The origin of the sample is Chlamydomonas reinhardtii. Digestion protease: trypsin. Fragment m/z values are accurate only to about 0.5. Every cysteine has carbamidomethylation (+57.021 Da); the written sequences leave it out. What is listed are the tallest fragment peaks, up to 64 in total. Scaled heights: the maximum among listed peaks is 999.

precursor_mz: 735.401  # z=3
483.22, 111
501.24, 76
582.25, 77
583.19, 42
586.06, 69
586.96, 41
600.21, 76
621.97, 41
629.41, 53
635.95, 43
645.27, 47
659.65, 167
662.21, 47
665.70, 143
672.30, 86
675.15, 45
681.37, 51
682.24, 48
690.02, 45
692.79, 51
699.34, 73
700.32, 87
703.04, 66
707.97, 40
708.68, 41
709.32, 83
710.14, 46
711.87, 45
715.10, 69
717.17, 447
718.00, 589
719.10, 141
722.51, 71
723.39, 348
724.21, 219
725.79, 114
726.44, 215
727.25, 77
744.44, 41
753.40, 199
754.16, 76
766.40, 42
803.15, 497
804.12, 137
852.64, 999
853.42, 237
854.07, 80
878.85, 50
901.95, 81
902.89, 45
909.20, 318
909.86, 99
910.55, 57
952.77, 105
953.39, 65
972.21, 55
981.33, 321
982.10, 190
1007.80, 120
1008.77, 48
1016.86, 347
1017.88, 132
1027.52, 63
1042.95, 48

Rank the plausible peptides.
ATAGSLVVPIFFKEPMNINR (prob. 99%)

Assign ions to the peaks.
753.40 (y12++) | 803.15 (y13++) | 852.64 (y14++) | 909.20 (y15++) | 952.77 (y16++) | 981.33 (y17++) | 1016.86 (y18++) | 600.21 (b7) | 699.34 (b8) | 901.95 (b17++) | 726.44 (y6-H2O) | 483.22 (b6-H2O) | 681.37 (b8-H2O) | 727.25 (y6-H2O isotope)